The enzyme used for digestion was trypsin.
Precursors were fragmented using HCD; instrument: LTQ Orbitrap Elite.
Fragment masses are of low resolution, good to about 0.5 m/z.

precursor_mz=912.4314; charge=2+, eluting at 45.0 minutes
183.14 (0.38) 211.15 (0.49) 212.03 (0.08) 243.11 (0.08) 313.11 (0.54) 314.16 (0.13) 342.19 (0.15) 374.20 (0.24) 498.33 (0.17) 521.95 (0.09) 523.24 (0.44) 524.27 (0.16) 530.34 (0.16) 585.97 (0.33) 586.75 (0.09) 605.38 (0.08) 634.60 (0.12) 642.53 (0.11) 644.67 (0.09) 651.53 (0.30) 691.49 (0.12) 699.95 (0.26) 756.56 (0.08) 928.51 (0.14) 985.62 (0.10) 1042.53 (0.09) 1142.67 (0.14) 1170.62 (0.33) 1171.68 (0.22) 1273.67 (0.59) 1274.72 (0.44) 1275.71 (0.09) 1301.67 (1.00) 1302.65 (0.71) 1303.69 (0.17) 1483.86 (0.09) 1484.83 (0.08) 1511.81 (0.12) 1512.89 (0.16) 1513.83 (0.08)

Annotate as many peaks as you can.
{"y2": 313.11, "y4": 523.24, "b4": 243.11, "b5": 342.19, "b6": 498.33, "b10": 928.51, "b11": 985.62, "b12": 1042.53, "b12++": 521.95, "b13": 1170.62, "b13++": 585.97, "b14": 1301.67, "b14++": 651.53, "b15++": 699.95, "b16": 1511.81, "b16++": 756.56, "a14": 1273.67, "y4 13C": 524.27, "b13 13C": 1171.68, "b14 13C": 1302.65}

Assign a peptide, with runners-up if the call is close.
* AGGGVRPGFEGGQMPLYM (confidence 99%)

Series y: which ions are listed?
y2 and y4.